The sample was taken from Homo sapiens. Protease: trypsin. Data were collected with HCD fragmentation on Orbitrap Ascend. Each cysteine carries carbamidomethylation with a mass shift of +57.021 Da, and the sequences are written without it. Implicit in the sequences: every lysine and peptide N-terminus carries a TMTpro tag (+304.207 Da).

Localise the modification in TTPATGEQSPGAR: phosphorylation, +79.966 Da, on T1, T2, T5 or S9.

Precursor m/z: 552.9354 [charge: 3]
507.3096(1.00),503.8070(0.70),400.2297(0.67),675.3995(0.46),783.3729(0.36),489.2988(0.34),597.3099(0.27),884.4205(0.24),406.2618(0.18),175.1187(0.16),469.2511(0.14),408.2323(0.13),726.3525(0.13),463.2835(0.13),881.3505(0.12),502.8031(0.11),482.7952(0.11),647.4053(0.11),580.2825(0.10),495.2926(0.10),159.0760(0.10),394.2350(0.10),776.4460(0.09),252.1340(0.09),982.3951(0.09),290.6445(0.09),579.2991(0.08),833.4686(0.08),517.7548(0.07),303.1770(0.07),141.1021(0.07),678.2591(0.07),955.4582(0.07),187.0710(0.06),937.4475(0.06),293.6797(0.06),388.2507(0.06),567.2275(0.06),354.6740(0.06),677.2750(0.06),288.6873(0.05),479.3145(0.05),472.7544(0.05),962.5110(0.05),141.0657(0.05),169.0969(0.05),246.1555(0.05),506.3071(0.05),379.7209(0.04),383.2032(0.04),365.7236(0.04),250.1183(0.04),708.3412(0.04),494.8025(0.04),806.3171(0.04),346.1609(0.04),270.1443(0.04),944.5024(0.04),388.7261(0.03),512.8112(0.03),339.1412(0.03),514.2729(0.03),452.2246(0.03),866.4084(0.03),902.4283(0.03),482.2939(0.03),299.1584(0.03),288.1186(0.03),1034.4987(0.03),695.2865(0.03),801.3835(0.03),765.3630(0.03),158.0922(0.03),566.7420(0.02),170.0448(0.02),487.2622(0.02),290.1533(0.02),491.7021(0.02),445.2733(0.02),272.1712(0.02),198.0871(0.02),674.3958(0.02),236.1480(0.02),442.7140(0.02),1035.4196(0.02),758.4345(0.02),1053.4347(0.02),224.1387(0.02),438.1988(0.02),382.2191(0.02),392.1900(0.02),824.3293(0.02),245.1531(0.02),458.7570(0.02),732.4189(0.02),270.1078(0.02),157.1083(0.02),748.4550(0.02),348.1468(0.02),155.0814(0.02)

b5 at 776.4460, b6 at 833.4686 and y8 at 881.3505 will fit S9 but will not fit T5. On the basis of b2 at 507.3096, b4 at 675.3995 and y8 at 881.3505, the site that fits is S9, not T2. A modification at S9 accounts for b1 at 406.2618, b2 at 507.3096 and b4 at 675.3995, whereas one at T1 does not. With the modification at S9, the peptide reads TTPATGEQS(ph)PGAR.

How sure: firm, 99%
Matched peaks: b2 (507.31), y4 (400.23), b4 (675.40), y8-H3PO4 (783.37), b2-H2O (489.30), y6-H3PO4 (597.31), y9-H3PO4 (884.42), b1 (406.26), y1 (175.12), y5-H3PO4 (469.25), y7-H3PO4 (726.35), y8 (881.35), a4 (647.41), internal TG (159.08), b5 (776.45), internal TPA-H2O (252.13), y9 (982.40), b6 (833.47), y3 (303.18), internal PA-CO (141.10), y6-NH3 (678.26), y10-H3PO4 (955.46), internal GE (187.07), y5 (567.23), y6-H2O (677.28), a2 (479.31), b7 (962.51), internal TG-H2O (141.07), internal PA (169.10), y2 (246.16), y4-NH3 (383.20), y7-H2O (806.32), internal TPA (270.14), b7-H2O (944.50), y6-H2O++ (339.14), y6-H3PO4++ (299.16), internal TGE (288.12), y6 (695.29), y1-NH3 (158.09), y11-H2O++ (566.74), y9++ (491.70), y9-H3PO4++ (442.71), y10-H2O (1035.42), b5-H2O (758.43), y10 (1053.43), y4-H2O (382.22), y8-H3PO4++ (392.19), y7 (824.33), internal TGE-H2O (270.11), y1-H2O (157.11), a5 (748.46), y6++ (348.15), internal PG (155.08)